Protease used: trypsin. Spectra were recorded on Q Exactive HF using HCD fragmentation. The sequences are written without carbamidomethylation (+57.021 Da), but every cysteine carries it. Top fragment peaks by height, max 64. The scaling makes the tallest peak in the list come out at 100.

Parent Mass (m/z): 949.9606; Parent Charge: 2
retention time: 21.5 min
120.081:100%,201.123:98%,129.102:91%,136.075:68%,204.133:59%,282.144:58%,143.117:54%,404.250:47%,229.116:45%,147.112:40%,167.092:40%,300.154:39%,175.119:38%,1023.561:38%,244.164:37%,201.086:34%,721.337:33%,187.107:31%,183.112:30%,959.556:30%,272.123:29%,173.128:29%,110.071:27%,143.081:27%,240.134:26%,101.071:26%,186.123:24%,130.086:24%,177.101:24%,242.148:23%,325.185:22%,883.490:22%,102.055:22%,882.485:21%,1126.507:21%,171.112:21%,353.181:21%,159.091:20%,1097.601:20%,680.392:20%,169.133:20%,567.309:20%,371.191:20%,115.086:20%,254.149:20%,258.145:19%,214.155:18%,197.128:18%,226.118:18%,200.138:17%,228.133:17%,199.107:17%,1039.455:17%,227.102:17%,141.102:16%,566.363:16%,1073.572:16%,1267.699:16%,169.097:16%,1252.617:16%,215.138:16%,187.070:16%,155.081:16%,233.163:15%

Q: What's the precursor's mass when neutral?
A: 1897.907 Da = 2 × (m/z − 1.00728).

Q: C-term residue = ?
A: It is lysine (K).

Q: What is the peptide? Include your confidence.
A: EVAAEFDNPVM(ox)LYSIGK (0.99)

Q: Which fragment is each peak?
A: 120.081 is imm(F), 201.123 is a2, 129.102 is y1-H2O, 136.075 is imm(Y), 204.133 is y2, 282.144 is b3-H2O, 143.117 is internal VA-CO, 404.250 is y4, 229.116 is b2, 147.112 is y1, 300.154 is b3, 1023.561 is y9, 201.086 is internal AE, 187.107 is y2-NH3, 959.556 is y9-CH4SO, 272.123 is internal AAE, 143.081 is internal AA, 240.134 is internal SIG-H2O, 186.123 is y2-H2O, 130.086 is y1-NH3, 242.148 is internal VAA, 102.055 is a1, 171.112 is internal VA, 353.181 is b4-H2O, 680.392 is y6, 169.133 is internal PV-CO, 567.309 is y5, 371.191 is b4, 115.086 is internal AA-CO, 258.145 is internal SIG, 197.128 is internal PV, 1252.617 is y11

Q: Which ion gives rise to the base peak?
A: The signal at m/z 120.081 corresponds to imm(F), namely the immonium ion of phenylalanine.

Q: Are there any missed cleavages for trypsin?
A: None.